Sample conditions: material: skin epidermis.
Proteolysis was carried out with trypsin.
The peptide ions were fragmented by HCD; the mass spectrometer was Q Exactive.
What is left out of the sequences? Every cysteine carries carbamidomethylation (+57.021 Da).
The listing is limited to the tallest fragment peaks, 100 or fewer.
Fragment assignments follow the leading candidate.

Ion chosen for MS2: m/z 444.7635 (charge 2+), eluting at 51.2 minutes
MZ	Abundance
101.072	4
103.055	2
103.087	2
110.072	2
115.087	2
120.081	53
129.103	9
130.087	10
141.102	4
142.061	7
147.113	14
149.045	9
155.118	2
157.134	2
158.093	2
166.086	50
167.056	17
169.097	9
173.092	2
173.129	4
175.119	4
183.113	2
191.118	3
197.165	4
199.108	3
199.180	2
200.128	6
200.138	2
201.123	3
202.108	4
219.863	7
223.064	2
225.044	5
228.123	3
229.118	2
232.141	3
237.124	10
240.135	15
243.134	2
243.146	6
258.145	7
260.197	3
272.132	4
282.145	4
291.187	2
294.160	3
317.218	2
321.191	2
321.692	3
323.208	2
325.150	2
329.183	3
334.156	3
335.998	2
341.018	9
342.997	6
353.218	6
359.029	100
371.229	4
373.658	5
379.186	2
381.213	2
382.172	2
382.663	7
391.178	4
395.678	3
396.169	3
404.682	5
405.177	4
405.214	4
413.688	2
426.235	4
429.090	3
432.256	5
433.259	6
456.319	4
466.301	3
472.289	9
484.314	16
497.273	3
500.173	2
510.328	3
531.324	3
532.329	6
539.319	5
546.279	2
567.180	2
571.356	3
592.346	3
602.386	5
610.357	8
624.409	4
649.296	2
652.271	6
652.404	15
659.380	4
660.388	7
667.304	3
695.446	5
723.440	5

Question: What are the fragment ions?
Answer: 166.086 -> y1+ +F; 237.124 -> y2+ +A; 405.214 -> y4+ +PA; 258.145 -> b2+ +KE; 371.229 -> b3+ +L; 484.314 -> b4+ +I; 291.187 -> b5++ +P; 652.404 -> b6+ +A; 723.440 -> b7+ +A; 240.135 -> b2-H2O+; 353.218 -> b3-H2O+; 466.301 -> b4-H2O+; 456.319 -> a4+; 624.409 -> a6+; 695.446 -> a7+; 120.081 -> imm(F)

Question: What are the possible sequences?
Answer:
  KELIPAAF: 98%

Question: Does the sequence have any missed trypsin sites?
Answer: 1: after K1.

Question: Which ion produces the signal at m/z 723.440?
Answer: The ion observed at m/z 723.440 is b7+. It represents the first 7 residues (KELIPAA), charge 1+.

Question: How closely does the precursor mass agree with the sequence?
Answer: By calculation the m/z is 444.7631, which means an error of +0.9 ppm.